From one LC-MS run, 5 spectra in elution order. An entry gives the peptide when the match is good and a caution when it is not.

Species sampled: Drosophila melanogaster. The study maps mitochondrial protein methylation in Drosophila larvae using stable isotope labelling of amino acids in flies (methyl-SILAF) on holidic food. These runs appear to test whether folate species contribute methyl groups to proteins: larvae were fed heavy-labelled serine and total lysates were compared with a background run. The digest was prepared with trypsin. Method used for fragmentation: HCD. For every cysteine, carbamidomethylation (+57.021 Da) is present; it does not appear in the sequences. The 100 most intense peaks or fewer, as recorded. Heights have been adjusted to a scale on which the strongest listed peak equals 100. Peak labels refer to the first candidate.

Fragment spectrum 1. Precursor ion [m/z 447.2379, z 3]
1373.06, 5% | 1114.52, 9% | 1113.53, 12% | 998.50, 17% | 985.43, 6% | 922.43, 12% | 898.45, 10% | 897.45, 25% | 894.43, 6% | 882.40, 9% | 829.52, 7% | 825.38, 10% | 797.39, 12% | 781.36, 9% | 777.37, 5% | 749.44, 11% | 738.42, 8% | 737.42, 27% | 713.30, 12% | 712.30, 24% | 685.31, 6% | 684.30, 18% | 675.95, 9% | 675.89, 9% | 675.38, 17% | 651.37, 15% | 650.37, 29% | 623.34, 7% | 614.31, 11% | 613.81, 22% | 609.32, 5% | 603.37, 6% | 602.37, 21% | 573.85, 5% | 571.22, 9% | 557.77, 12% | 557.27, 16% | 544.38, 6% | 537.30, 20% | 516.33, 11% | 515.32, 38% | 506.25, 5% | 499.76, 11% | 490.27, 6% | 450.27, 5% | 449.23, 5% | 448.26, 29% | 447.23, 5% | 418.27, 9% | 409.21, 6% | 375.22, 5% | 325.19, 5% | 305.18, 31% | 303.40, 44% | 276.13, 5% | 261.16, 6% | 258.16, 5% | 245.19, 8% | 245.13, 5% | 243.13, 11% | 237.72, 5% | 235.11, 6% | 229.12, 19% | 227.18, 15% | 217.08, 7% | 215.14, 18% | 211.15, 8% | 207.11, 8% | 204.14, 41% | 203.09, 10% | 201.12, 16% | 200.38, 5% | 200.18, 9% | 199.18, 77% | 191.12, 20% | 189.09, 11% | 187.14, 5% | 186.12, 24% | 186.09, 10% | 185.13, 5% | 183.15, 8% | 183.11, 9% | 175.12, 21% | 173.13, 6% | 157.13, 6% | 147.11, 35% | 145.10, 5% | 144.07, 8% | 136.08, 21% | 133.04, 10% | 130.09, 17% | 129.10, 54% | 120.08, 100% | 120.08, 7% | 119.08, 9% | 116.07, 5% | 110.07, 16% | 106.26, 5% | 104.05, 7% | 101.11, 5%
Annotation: no ion series assigned
First choice: unknown
Measured neutral mass: 1338.692 Da

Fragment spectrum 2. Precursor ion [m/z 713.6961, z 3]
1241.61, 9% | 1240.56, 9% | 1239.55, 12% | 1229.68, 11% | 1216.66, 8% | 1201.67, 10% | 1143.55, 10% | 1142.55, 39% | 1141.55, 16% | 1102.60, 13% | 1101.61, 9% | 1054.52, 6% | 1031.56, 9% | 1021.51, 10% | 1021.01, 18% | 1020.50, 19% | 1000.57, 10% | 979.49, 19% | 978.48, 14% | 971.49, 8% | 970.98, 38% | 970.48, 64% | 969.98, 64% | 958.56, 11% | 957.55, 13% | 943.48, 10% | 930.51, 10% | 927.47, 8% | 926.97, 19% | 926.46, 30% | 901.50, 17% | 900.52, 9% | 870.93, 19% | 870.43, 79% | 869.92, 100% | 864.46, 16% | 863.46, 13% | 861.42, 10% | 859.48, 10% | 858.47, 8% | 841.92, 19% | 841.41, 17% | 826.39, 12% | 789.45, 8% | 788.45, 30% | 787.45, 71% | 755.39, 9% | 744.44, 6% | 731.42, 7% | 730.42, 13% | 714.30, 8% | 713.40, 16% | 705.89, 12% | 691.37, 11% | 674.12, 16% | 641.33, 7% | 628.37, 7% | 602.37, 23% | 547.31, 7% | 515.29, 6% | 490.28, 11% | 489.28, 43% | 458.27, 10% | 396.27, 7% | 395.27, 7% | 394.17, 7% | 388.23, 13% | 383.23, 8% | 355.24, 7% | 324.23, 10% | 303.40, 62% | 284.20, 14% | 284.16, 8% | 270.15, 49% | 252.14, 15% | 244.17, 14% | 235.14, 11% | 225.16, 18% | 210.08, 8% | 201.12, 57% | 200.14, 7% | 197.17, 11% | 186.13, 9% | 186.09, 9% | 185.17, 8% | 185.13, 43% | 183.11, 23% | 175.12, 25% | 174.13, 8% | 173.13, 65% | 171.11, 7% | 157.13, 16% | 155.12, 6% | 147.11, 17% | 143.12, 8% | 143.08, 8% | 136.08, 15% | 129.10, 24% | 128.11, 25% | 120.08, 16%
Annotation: 869.92 [y19++]; 870.43 [y19++ isotope]; 787.45 [y8]; 173.13 [a2]; 969.98 [y21++]; 970.48 [y21++ isotope]; 201.12 [b2]; 270.15 [b3-H2O]; 489.28 [y5]; 970.98 [y21++ 2nd isotope]; 788.45 [y8 isotope]; 926.46 [y20++]; 175.12 [y1]; 602.37 [y6]; 183.11 [b2-H2O]; 841.92 [y18++ isotope]; 926.97 [y20++ isotope]; 870.93 [y19++ 2nd isotope]; 1020.50 [y22++]; 1021.01 [y22++ isotope]; 841.41 [y18++]; 957.55 [y10]; 388.23 [y4]; 730.42 [y7]; 1239.55 [b14]; 490.28 [y5 isotope]; 958.56 [y10 isotope]; 1021.51 [y22++ 2nd isotope]; 1240.56 [b14 isotope]; 186.09 [int. GQ]; 755.39 [y16++]; 900.52 [y9]; 383.23 [b4-H2O]; 927.47 [y20++ 2nd isotope]; 174.13 [a2 isotope]; 143.12 [int. LG-CO]; 971.49 [y21++ 3rd isotope]; 789.45 [y8 2nd isotope]; 171.11 [int. LG]; 731.42 [y7 isotope]; 515.29 [b6]
First choice: VTSLGGDEVGSGTGIGQITGGVR, carrying a sodium ion in place of a proton (+21.982 Da) at an undetermined site
How sure: strong
Measured neutral mass: 2138.066 Da

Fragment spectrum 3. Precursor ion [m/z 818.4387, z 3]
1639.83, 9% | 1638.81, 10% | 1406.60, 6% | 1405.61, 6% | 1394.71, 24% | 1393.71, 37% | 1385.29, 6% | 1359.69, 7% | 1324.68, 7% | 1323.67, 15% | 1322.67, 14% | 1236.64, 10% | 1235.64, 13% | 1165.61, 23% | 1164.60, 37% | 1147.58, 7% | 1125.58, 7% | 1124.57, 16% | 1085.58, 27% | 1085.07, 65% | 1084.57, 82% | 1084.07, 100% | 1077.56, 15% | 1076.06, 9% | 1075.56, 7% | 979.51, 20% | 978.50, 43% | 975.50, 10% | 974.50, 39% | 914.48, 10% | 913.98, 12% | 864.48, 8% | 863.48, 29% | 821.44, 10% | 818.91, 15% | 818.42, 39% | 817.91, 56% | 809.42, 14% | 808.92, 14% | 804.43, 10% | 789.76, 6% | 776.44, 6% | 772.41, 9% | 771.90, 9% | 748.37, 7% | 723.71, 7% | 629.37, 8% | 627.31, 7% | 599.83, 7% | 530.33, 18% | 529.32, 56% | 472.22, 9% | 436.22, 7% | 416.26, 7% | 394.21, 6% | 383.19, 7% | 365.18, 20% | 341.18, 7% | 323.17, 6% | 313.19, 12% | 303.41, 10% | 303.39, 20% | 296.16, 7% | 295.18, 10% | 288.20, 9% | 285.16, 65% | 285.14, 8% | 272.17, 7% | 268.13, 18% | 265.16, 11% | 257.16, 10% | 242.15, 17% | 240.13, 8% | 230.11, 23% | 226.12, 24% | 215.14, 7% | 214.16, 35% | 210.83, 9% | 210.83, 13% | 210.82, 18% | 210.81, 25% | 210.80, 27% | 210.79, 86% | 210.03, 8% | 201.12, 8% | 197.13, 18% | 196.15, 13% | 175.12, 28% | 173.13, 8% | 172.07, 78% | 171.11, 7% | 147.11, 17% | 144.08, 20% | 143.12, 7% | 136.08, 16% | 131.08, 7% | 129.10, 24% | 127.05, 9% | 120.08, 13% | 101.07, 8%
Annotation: 1084.07 [y21++]; 1084.57 [y21++ isotope]; 172.07 [b2]; 285.16 [b3]; 1085.07 [y21++ 2nd isotope]; 529.32 [y4]; 175.12 [y1]; 1085.58 [y21++ 3rd isotope]; 230.11 [int. ATG]; 144.08 [a2]; 365.18 [b4-NH3]; 530.33 [y4 isotope]; 268.13 [b3-NH3]; 313.19 [int. VVN]; 913.98 [y17++]; 265.16 [y4++]; 821.44 [y15++]; 257.16 [a3]; 914.48 [y17++ isotope]; 771.90 [y14++]; 772.41 [y14++ isotope]; 1076.06 [y21-NH3++ isotope]; 101.07 [immonium Q]; 1075.56 [y21-NH3++]; 341.18 [int. PGSV]
First choice: NGIPGSVNAVVNATGQNTLDPTRR with an M+2 precursor
How sure: strong
Measured neutral mass: 2452.294 Da (M+2 peak)
Residues the ladder does not order: N1-G2, P4-V7, N8-A9, V11-D20, P21-R23

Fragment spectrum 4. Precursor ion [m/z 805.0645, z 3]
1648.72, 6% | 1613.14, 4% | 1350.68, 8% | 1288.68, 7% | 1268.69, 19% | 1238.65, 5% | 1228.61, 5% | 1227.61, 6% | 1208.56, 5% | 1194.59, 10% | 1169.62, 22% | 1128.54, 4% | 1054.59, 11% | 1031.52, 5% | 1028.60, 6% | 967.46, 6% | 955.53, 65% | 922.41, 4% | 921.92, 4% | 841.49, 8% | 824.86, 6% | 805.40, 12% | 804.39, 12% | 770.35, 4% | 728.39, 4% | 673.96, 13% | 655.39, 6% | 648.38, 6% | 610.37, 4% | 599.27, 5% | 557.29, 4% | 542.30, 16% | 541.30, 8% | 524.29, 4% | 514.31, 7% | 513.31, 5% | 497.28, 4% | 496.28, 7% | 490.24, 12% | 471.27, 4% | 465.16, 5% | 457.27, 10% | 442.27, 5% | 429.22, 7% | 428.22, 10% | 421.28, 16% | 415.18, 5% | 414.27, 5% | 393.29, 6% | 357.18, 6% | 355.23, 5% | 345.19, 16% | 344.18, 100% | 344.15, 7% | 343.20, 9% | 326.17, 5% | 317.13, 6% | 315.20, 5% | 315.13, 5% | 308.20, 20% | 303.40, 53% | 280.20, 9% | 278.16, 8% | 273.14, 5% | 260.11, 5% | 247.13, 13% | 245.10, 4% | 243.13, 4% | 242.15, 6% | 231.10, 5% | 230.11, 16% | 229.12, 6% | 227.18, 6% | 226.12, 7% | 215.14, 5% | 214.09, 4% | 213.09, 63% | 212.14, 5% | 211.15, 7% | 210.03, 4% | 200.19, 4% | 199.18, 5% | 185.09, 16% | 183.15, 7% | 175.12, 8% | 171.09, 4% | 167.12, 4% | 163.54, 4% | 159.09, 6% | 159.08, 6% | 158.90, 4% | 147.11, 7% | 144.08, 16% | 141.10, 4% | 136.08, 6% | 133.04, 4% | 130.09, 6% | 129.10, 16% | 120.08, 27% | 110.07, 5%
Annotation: 344.18 [y3]; 345.19 [y3 isotope]; 247.13 [y2]; 457.27 [y4]; 344.15 [b3]; 136.08 [immonium Y]; 1648.72 [b14]; 229.12 [b2]; 824.86 [b14++]; 1227.61 [b11]; 1228.61 [b11 isotope]; 326.17 [y3-H2O]; 415.18 [b4]; 110.07 [immonium H]; 1128.54 [b10]; 133.04 [immonium C(cam)]; 921.92 [b16++]; 922.41 [b16++ isotope]
First choice: IDDAYGDKHLVCTCPPILPDL with an M+1 precursor
How sure: very strong
Measured neutral mass: 2412.172 Da (M+1 peak)
Residues the ladder does not order: I1-D2, Y5-L10, C12-C14, D20-L21

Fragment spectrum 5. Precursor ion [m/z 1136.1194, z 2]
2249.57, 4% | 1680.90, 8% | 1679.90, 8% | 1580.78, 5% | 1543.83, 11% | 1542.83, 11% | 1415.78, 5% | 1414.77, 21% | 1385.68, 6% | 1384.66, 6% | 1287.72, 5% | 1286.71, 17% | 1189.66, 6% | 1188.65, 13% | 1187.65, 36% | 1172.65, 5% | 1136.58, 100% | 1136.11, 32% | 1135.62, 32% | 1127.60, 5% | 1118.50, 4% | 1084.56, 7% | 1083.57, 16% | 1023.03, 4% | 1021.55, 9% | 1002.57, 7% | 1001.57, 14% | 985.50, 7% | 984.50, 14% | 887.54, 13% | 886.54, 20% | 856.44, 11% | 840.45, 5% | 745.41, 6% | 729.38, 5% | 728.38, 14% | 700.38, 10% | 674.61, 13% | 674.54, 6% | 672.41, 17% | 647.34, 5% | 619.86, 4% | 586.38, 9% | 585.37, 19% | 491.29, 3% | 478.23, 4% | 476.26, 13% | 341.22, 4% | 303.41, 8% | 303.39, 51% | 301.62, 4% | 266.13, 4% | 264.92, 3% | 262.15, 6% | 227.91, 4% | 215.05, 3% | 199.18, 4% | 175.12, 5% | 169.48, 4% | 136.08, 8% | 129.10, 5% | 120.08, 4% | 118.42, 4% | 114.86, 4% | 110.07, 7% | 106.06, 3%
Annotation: 1187.65 [y10]; 1414.77 [y12]; 886.54 [y8]; 585.37 [y5]; 1286.71 [y11]; 672.41 [y6]; 1083.57 [b9]; 728.38 [b6]; 984.50 [b8]; 1001.57 [y9]; 1188.65 [y10 isotope]; 887.54 [y8 isotope]; 856.44 [b7]; 1542.83 [y13]; 1543.83 [y13 isotope]; 700.38 [a6]; 586.38 [y5 isotope]; 1679.90 [y14]; 1680.90 [y14 isotope]; 136.08 [immonium Y]; 110.07 [immonium H]; 1084.56 [b9 isotope]; 1002.57 [y9 isotope]; 985.50 [b8 isotope]; 1189.66 [y10 2nd isotope]; 1384.66 [b11]; 262.15 [y2]; 729.38 [b6 isotope]; 1287.72 [y11 isotope]; 1580.78 [b13-H2O]; 840.45 [y14++]; 1415.78 [y12 isotope]; 175.12 [y1]; 266.13 [int. HQ]; 199.18 [a2]; 341.22 [b3]; 478.23 [int. LNSY]
First choice: LLNSYHQQVWDTLSPILSR with an M+1 precursor
How sure: strong
Measured neutral mass: 2270.224 Da (M+1 peak)
Residues the ladder does not order: L1-N3, S4-Y5, T12-L13, P15-L17